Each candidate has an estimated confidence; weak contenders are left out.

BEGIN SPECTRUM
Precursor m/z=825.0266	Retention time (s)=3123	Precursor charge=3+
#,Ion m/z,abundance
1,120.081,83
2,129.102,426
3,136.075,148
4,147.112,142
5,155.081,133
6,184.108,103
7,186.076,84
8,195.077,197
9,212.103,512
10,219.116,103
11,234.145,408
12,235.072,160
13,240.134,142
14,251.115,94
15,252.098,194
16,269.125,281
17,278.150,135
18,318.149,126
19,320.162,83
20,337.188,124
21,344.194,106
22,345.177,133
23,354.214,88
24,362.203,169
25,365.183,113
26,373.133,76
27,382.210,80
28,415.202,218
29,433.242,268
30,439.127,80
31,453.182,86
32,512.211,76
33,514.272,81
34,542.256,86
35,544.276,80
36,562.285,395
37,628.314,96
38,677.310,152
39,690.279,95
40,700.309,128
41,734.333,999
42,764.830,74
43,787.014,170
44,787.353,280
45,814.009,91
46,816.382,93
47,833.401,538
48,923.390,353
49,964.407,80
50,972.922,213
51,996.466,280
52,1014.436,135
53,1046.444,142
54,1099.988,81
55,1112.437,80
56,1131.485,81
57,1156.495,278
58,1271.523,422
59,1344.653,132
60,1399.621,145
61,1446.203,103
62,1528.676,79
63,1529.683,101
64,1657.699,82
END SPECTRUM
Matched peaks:
* 147.112 = y1+
* 234.145 = y2+
* 362.203 = y3+
* 433.242 = y4+
* 562.285 = y5+
* 677.310 = y6+
* 734.333 = y7+
* 833.401 = y8+
* 996.466 = y9+
* 1156.495 = y10+
* 1271.523 = y11+
* 1399.621 = y12+
* 700.309 = y12++
* 1528.676 = y13+
* 764.830 = y13++
* 1657.699 = y14+
* 923.390 = y16++
* 972.922 = y17++
* 1046.444 = y18++
* 1131.485 = y20++
* 787.014 = y21+++
* 212.103 = b2+
* 269.125 = b3+
* 382.210 = b4+
* 628.314 = b6+
* 816.382 = b8+
* 129.102 = y1-H2O+
* 344.194 = y3-H2O+
* 345.177 = y3-NH3+
* 544.276 = y5-H2O+
* 964.407 = y17-NH3++
* 1014.436 = y18-CH4SO++
* 195.077 = b2-NH3+
* 251.115 = b3-H2O+
* 252.098 = b3-NH3+
* 365.183 = b4-NH3+
* 184.108 = a2+
* 354.214 = a4+
* 155.081 = PG internal
* 318.149 = GIM(+15.99) internal
* 320.162 = YVG internal
* 373.133 = GDEA internal
* 415.202 = PGIM(+15.99) internal
* 439.127 = DC(+57.02)Y internal
* 514.272 = PGIM(+15.99)V internal
* 136.075 = Imm-Y
* 787.353 = y21+++ iso1
* 1529.683 = y13+ iso1
Putative peptide: NPGIM(+15.99)VGMEEKDC(+57.02)YVGDEAQSK
How sure: secure
Close rivals: n/a
Modified residues: oxidation on M5 and carbamidomethylation on C13
Molecular formula: C101H161N27O39S3
Mass error: -1.1 ppm
Matched intensity: 85%
Backbone bonds with an ion: 20 of 21
Protein match: Actin (ACT1, P53476)
Location: 41-62

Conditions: Source species: Toxoplasma gondii ME49. Bead-bound proteins boiled in reducing buffer, partly separated on 12% Bis-Tris gel, Coomassie-stained, excised, reduced, alkylated, trypsin-digested in gel; 2 h C18 nanoLC on Orbitrap Eclipse, data-dependent HCD MS2. Recorded for this sample: strain: ME49; extract: in-gel tryptic digest. Peptides were generated by digestion with trypsin. Instrument = Orbitrap Eclipse.